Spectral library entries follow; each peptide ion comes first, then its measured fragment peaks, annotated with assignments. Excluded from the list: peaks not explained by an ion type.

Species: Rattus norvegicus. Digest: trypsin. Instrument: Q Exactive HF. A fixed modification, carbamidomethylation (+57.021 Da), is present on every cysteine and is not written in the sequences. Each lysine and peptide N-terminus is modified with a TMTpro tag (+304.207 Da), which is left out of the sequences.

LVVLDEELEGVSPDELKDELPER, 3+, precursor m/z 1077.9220
175.12=5 = y_1
245.08=2 = internal-DE
305.21=3 = intact tag
374.12=2 = internal-DEE
384.19=2 = y_3-NH3
390.30=3 = a_1
401.21=7 = y_3
418.30=12 = b_1
514.30=6 = y_4
517.37=13 = b_2
616.44=16 = b_3
643.34=14 = y_5
729.52=13 = b_4
758.37=4 = y_6
844.55=16 = b_5
973.59=10 = b_6
1102.63=20 = b_7
1190.67=3 = y_7
1215.72=7 = b_8
1303.76=4 = y_8
1344.76=8 = b_9
1401.78=6 = b_10
1414.78=2 = y_9-H2O
1432.80=14 = y_9
1500.85=3 = b_11
1547.82=2 = y_10
1587.88=3 = b_12
1644.88=22 = y_11
1713.89=2 = y_12-H2O
1731.91=23 = y_12
1830.98=4 = y_13
1888.00=15 = y_14
1999.03=1 = y_15-H2O
2017.04=5 = y_15
2130.12=5 = y_16
2259.16=3 = y_17
2370.20=2 = y_18-H2O
2388.21=6 = y_18
2503.24=3 = y_19
2589.42=4 = b_18
2616.32=5 = y_20
2715.39=5 = y_21
2718.46=2 = b_19
2814.46=5 = y_22
2831.54=2 = b_20
3057.61=6 = b_22
3231.75=100 = parent
Estimated confidence: high, 99%

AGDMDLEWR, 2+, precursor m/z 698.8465
158.09=12 = y_1-NH3
159.09=27 = imm W
175.12=47 = y_1
305.21=33 = intact tag
344.17=18 = y_2-NH3
348.26=15 = a_1
361.20=61 = y_2
376.25=17 = b_1
548.30=26 = b_3
603.33=100 = y_4
794.37=66 = b_5
849.39=26 = y_6
907.45=8 = b_6
1036.49=35 = b_7
Estimated confidence: high, 99%

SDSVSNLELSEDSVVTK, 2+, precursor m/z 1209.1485
305.21=20 = intact tag
392.25=14 = b_1
451.32=68 = y_1
507.27=55 = b_2
552.37=100 = y_2
594.31=33 = b_3
651.44=78 = y_3
665.38=22 = a_4
675.36=7 = b_4-H2O
693.37=59 = b_4
750.50=18 = y_4
780.41=30 = b_5
837.54=67 = y_5
866.45=8 = a_6
876.44=10 = b_6-H2O
894.45=52 = b_6
952.56=30 = y_6
979.54=12 = a_7
1007.53=62 = b_7
1081.61=22 = y_7
1136.58=100 = b_8
1168.64=58 = y_8
1249.66=61 = b_9
1281.72=41 = y_9
1336.69=20 = b_10
1410.77=30 = y_10
1465.74=15 = b_11
1523.85=15 = y_11
1580.76=39 = b_12
1637.90=8 = y_12
1649.78=9 = b_13-H2O
1667.79=19 = b_13
1724.92=22 = y_13
1748.85=13 = b_14-H2O
1766.86=21 = b_14
1865.93=20 = b_15
1911.02=12 = y_15
Estimated confidence: high, 99%